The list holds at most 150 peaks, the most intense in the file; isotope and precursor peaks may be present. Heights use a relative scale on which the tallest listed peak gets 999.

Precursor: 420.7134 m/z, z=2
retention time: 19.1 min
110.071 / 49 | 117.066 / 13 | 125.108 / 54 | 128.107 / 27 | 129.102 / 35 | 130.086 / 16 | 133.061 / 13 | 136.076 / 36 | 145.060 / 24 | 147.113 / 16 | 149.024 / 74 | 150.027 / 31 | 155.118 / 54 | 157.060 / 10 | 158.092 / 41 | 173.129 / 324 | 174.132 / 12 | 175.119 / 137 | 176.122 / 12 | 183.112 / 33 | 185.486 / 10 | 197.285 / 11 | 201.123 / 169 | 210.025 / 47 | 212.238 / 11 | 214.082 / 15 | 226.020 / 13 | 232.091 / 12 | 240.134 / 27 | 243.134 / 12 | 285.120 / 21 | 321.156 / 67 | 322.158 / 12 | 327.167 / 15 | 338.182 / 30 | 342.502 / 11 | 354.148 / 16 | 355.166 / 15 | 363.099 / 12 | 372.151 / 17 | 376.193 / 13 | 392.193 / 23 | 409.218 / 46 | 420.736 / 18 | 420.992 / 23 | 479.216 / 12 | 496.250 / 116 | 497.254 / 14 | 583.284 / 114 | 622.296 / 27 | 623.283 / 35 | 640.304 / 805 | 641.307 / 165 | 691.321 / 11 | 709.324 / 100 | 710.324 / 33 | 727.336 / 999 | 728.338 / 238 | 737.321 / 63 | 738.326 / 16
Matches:
  ISGSSYAR | 0.95
Elemental formula: C35H57N11O13; Monoisotopic mass: 839.4137 Da; Mass error: -1.8 ppm; Share of listed intensity explained: 81%; Precursor neutral mass: 839.412 Da; Peptide ends: one end was not made by the enzyme
Ion assignments: y1 = 175.119; y3 = 409.218; y4 = 496.250; y5 = 583.284; y6 = 640.304; y7 = 727.336; b2 = 201.123; y1-NH3 = 158.092; y3-NH3 = 392.193; y6-H2O = 622.296; y6-NH3 = 623.283; y7-H2O = 709.324; y7-H2O++ = 355.166; b2-H2O = 183.112; b3-H2O = 240.134; b4-H2O = 327.167; a2 = 173.129; internal SG-CO = 117.066; internal SG = 145.060; internal SGS-H2O = 214.082; internal SGS = 232.091; imm Y = 136.076; a2 13C = 174.132; y1 13C = 176.122; y4 13C = 497.254; y6 13C = 641.307; y7-H2O 13C = 710.324; y7 13C = 728.338

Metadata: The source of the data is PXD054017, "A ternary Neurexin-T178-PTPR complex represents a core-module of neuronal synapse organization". Organisms in this study: Mus musculus and Rattus norvegicus. For digestion, trypsin was used.